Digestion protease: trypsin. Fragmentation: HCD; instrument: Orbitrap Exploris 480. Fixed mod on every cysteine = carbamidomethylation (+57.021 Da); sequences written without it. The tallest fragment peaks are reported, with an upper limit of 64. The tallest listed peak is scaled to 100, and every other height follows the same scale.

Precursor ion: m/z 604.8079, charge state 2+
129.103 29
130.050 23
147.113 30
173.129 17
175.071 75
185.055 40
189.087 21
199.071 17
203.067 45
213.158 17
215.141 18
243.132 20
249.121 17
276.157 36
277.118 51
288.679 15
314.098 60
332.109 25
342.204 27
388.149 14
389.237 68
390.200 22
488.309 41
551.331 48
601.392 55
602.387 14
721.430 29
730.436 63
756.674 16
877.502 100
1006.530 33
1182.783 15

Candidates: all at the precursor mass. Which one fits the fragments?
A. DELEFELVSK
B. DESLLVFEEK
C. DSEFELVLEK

Option C. How many b and y ions does each candidate match? 1 for A, 4 for B and 9 for C.

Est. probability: 0.99
Peak labels: 129.103 (y1-H2O), 147.113 (y1), 175.071 (a2), 185.055 (b2-H2O), 203.067 (b2), 213.158 (internal LV), 276.157 (y2), 277.118 (internal EF), 314.098 (b3-H2O), 332.109 (b3), 342.204 (internal ELV), 389.237 (y3), 390.200 (internal FEL), 488.309 (y4), 601.392 (y5), 730.436 (y6), 877.502 (y7)